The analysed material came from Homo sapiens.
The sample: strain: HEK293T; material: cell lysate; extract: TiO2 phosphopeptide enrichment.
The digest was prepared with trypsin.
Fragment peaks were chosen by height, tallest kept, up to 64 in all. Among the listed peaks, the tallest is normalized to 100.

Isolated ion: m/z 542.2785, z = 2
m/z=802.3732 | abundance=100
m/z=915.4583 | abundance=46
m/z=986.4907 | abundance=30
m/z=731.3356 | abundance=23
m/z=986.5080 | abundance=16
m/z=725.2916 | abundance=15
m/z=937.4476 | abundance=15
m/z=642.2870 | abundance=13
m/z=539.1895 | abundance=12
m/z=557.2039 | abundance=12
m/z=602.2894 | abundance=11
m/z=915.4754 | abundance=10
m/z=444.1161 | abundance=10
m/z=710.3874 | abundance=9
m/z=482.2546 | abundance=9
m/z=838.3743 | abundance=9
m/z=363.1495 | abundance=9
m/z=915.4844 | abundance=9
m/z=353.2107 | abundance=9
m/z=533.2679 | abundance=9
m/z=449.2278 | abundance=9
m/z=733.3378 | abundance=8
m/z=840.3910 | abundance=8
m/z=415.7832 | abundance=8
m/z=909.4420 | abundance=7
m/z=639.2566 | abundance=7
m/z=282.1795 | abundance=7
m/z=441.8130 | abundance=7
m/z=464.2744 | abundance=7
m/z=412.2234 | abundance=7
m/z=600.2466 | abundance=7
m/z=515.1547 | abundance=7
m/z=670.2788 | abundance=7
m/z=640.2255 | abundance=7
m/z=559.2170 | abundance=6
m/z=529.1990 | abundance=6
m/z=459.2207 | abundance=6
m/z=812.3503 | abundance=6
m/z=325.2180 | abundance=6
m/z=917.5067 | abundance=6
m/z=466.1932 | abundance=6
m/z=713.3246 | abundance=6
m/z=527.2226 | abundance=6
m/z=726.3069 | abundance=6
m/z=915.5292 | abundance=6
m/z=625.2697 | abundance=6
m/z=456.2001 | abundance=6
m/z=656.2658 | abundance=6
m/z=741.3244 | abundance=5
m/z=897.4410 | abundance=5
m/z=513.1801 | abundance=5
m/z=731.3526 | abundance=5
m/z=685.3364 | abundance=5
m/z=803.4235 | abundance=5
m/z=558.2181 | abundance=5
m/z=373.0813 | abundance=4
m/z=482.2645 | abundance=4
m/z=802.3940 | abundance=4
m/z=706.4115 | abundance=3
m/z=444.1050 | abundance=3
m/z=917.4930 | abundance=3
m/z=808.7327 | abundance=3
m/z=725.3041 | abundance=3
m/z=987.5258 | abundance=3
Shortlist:
#1 PAIAEY(ph)IVK (99%)
Mods: phosphorylation on Y6
Molecular formula: C48H79N10O16P
Calculated mass: 1082.5413 Da
Precursor mass error: +1.0 ppm
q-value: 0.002
Protein: Histone-lysine N-methyltransferase SUV39H2 (SUV39H2, Q9H5I1)
Protein positions: 121-129
Taxon: Homo sapiens
Fragment ions: 802.3732 y6, 915.4583 y7, 986.4907 y8, 731.3356 y5, 725.2916 b6, 937.4476 b8, 557.2039 int. IAEY(ph), 602.2894 y4, 444.1161 int. AEY(ph), 838.3743 b7, 533.2679 p-18^2, 449.2278 y7-18^2, 909.4420 a8, 282.1795 b3, 713.3246 y5-18, 897.4410 y7-18, 373.0813 int. EY(ph), 482.2645 b5